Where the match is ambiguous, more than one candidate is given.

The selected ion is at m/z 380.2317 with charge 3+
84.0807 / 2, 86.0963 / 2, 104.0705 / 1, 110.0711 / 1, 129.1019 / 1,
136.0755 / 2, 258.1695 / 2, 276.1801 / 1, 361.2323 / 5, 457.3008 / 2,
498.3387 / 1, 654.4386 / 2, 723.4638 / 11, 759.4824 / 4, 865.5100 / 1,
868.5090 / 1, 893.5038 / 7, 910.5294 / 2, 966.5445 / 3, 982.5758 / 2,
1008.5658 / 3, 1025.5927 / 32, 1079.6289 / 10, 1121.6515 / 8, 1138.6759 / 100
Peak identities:
498.3387	y4
654.4386	y5
982.5758	y8
910.5294	b7
893.5038	b7-NH3
1138.6759	precursor
86.0963	imm. L/I
Likeliest peptide: RAQERLRPL
Probability: 90%
Modified residues: none
Formula: C48H87N19O13
Calculated mass: 1137.6731 Da
Mass error: +0.2 ppm
Explained intensity: 56%
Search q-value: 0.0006
Protein match: CD320 antigen (CD320, Q9NPF0)
Location: 254-262

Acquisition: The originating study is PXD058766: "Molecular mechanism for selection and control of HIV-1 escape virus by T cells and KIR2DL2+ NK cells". Organisms in this study: Homo sapiens and Human immunodeficiency virus 1. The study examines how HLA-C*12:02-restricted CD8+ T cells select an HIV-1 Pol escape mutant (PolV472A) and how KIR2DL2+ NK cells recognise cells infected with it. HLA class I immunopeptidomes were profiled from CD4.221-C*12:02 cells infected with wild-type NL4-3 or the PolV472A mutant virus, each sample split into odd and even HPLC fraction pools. No protease digestion was performed before the peptides were measured. Instrument of acquisition: Q Exactive HF.